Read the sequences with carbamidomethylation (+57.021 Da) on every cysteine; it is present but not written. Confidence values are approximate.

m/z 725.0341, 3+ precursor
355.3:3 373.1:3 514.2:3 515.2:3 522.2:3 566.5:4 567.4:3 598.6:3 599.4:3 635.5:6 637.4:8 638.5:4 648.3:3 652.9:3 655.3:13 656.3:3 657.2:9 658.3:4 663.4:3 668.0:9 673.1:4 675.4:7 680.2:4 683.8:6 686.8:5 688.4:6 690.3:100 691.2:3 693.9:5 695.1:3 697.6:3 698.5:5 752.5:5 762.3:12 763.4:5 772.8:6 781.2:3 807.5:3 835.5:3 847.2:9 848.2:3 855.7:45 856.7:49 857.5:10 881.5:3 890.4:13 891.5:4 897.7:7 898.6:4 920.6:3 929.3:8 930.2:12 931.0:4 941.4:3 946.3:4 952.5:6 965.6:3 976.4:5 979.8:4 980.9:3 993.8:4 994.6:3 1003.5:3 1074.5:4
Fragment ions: 566.5 -> y4; 637.4 -> y5; 752.5 -> y6; 881.5 -> y7; 952.5 -> y8; 657.2 -> y11++; 807.5 -> y14++; 855.7 -> y15++; 929.3 -> y16++; 847.2 -> y15-H2O++; 638.5 -> y5 isotope
Candidate: DAEM[+15.9949]PATEK[+4.0251]DLAEDAPWK[+4.0251]K[+4.0251] (prob. 98%)
Mods: oxidation on M4, a SILAC label on K9, a SILAC label on K18 and a SILAC label on K19; Protein's organism: Homo sapiens; Neutral mass: 2172.080 Da

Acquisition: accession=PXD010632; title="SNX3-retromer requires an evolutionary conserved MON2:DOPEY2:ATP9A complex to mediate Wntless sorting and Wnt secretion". The sample was sourced from Homo sapiens. The digest was prepared with trypsin. The spectra come from LTQ Orbitrap Velos, and fragmentation was by CID. Low-resolution MS/MS; allow 0.5 m/z on fragment masses.